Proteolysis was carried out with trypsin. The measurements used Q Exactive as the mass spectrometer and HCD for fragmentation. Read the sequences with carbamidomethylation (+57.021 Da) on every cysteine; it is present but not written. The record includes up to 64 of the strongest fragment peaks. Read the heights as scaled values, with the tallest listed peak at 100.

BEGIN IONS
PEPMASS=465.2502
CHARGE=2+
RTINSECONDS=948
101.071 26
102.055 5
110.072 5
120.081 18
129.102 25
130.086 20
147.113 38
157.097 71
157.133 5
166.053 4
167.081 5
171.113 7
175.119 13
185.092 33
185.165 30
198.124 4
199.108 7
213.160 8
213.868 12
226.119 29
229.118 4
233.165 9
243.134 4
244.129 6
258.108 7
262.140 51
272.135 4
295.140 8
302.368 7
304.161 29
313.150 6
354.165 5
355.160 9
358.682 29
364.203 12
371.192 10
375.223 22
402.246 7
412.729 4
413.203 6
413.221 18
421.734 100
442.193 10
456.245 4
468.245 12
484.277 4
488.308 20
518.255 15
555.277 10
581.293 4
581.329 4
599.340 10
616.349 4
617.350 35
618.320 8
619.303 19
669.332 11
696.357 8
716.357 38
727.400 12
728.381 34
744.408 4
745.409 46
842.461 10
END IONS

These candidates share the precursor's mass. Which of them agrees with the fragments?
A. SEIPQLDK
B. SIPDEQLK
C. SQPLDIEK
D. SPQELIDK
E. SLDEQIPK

Candidate D. Match counts for b and y ions: 6 for A, 4 for B, 5 for C, 12 for D and 3 for E.

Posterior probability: 99%
Marked peaks:
- imm(Q), 101.071
- imm(E), 102.055
- y1-H2O+, 129.102
- y1-NH3+, 130.086
- y1+, 147.113
- a2+, 157.097
- b2-H2O+, 167.081
- b2+, 185.092
- int PQ-CO, 198.124
- int PQ, 226.119
- int ID, 229.118
- int EL, 243.134
- y2-H2O+, 244.129
- int QE, 258.108
- y2+, 262.140
- b3-H2O+, 295.140
- b3+, 313.150
- int PQE, 355.160
- y6-H2O++, 364.203
- int QEL, 371.192
- y3+, 375.223
- y7-H2O++, 412.729
- y7-NH3++, 413.221
- y7++, 421.734
- b4+, 442.193
- precursor-H2O++, 456.245
- int PQEL, 468.245
- int QELI, 484.277
- y4+, 488.308
- b5+, 555.277
- int PQELI, 581.329
- y5-H2O+, 599.340
- y5+, 617.350
- int PQELID, 696.357
- y6-H2O+, 727.400
- y6-NH3+, 728.381
- y6+, 745.409
- y7+, 842.461